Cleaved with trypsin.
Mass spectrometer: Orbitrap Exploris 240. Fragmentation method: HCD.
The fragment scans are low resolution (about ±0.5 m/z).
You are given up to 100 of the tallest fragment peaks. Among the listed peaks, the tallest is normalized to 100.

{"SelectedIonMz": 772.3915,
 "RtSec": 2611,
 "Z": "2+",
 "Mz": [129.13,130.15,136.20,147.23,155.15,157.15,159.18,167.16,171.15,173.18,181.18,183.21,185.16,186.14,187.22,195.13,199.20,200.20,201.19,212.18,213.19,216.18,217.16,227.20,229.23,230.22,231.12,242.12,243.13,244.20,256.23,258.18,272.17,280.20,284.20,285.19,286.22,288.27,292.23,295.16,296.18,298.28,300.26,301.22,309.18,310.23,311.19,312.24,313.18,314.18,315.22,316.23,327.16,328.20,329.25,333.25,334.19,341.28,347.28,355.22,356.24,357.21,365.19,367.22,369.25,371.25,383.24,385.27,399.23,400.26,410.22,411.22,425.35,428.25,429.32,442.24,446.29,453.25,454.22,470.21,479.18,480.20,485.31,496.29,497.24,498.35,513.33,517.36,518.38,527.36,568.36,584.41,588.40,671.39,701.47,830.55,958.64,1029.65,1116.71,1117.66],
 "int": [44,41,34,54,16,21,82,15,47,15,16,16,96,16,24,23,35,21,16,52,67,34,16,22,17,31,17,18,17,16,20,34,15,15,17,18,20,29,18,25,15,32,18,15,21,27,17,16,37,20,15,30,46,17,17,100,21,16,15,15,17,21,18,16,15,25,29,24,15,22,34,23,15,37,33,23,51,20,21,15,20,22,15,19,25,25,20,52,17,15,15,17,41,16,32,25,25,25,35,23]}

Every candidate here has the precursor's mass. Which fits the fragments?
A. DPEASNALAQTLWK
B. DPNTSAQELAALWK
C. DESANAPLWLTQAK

The peptide is DPNTSAQELAALWK (B). Matched b and y ions stand at 4 for A, 14 for B and 4 for C.

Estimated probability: 99%
Labelled peaks: [(129.13, "y(1)-H2O"), (147.23, "y(1)"), (159.18, "W immonium"), (185.16, "a(2)"), (195.13, "b(2)-H2O"), (213.19, "b(2)"), (309.18, "b(3)-H2O"), (310.23, "b(3)-NH3"), (316.23, "y(2)-NH3"), (327.16, "b(3)"), (333.25, "y(2)"), (400.26, "a(4)"), (410.22, "b(4)-H2O"), (428.25, "b(4)"), (446.29, "y(3)"), (497.24, "b(5)-H2O"), (517.36, "y(4)"), (518.38, "y(4)+i"), (568.36, "b(6)-H2O"), (588.40, "y(5)"), (701.47, "y(6)"), (830.55, "y(7)"), (958.64, "y(8)"), (1029.65, "y(9)"), (1116.71, "y(10)"), (1117.66, "y(10)+i")]